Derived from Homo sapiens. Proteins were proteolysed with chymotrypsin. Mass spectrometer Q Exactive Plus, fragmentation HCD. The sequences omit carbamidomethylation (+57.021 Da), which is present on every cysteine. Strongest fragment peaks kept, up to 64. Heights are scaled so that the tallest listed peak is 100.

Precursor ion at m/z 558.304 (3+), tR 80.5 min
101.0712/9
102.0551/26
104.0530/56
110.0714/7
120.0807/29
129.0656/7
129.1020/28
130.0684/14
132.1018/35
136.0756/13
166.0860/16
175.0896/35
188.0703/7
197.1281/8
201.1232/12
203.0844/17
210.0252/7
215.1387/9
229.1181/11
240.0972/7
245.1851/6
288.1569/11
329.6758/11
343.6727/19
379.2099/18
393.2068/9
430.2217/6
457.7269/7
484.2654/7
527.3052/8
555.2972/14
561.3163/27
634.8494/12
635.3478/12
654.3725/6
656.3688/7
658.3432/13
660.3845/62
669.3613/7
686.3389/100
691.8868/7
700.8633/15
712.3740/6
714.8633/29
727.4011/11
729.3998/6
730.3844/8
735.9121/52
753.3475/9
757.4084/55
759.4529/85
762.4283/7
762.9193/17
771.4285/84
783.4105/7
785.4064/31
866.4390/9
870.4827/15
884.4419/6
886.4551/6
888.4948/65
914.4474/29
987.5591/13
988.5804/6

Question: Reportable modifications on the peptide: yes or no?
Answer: None.

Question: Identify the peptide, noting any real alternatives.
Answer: MAARAGQVEVVRCLL 0.99

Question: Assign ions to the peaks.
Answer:
101.0712: imm. Q
102.0551: imm. E
104.0530: imm. M
129.0656: internal AG
132.1018: y1
175.0896: a2
201.1232: internal VE-CO
203.0844: b2
229.1181: internal VE
245.1851: y2
343.6727: b7^2
393.2068: b8^2
430.2217: b4
457.7269: b9^2
561.3163: y4
634.8494: b12^2
635.3478: b12^2 13C
658.3432: a7
660.3845: y5
686.3389: b7
691.8868: y12-NH3^2
714.8633: b13^2
727.4011: y13-NH3^2
735.9121: y13^2
757.4084: a8
759.4529: y6
762.4283: y14-H2O^2
762.9193: y14-NH3^2
771.4285: y14^2
785.4064: b8
870.4827: y7-H2O
886.4551: a9
888.4948: y7
914.4474: b9
987.5591: y8

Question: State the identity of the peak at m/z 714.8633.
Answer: Assignment for m/z 714.8633: b13^2, i.e. the first 13 residues (MAARAGQVEVVRC), charge 2+.